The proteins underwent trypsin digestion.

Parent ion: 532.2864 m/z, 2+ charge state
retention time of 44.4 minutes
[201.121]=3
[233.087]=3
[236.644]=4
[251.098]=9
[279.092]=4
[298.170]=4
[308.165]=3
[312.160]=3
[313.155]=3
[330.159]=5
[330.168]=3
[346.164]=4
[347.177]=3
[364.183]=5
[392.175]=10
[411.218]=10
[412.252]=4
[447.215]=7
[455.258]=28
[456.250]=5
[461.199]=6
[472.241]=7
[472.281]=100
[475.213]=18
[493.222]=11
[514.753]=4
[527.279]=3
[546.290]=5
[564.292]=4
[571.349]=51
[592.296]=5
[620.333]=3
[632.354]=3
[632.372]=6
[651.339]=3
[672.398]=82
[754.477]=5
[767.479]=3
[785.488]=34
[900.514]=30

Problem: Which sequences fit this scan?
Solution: {"YDLTVPLSR": "99%"}

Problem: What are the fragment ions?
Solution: 201.121 (int. TV) | 236.644 (y4++) | 251.098 (a2+) | 279.092 (b2+) | 298.170 (int. TVP) | 330.159 (int. DLT) | 364.183 (a3+) | 392.175 (b3+) | 455.258 (y4-NH3+) | 472.281 (y4+) | 475.213 (b4-H2O+) | 493.222 (b4+) | 564.292 (a5+) | 571.349 (y5+) | 592.296 (b5+) | 672.398 (y6+) | 767.479 (y7-H2O+) | 785.488 (y7+) | 900.514 (y8+)

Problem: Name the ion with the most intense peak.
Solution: The peak at m/z 472.281 is y4+: the last 4 residues (PLSR), charge 1+.

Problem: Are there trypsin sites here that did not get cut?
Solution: No missed cleavages.

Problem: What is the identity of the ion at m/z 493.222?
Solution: The peak at m/z 493.222 belongs to b4+, i.e. the first 4 residues (YDLT), charge 1+.